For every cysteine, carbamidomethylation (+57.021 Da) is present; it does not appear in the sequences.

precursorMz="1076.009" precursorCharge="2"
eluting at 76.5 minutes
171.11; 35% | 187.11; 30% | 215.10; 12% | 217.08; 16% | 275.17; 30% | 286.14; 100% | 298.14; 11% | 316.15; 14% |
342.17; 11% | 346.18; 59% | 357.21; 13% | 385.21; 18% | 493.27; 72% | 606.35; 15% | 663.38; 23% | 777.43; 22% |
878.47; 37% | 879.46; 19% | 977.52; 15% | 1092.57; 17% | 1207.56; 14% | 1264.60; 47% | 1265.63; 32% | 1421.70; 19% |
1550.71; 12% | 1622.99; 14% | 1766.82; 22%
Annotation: 275.17 [y3] | 1421.70 [y14] | 1766.82 [y17] | 171.11 [b2] | 286.14 [b3] | 385.21 [b4] | 357.21 [y4-NH3]
Match: GLDVTDEEGDDVTNGIFVGAK (0.90)
Modified residues: none
Explained intensity: 33%
Bonds covered: 5 of 20
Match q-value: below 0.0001
Protein's organism: Streptococcus pneumoniae
Stretches of unproven order: G1-L2, T5-E7, E8-V18, G19-K21

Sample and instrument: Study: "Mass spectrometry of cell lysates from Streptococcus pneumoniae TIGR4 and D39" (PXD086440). Organisms in this study: Streptococcus pneumoniae TIGR4 and Streptococcus pneumoniae D39. Sample details: strain: TIGR4; genotype: wild type; material: cell lysate; extract: size-exclusion fractions 4-5, >10 kDa, SDS-PAGE band. Protein cleavage by trypsin. The instrument used was Q Exactive HF.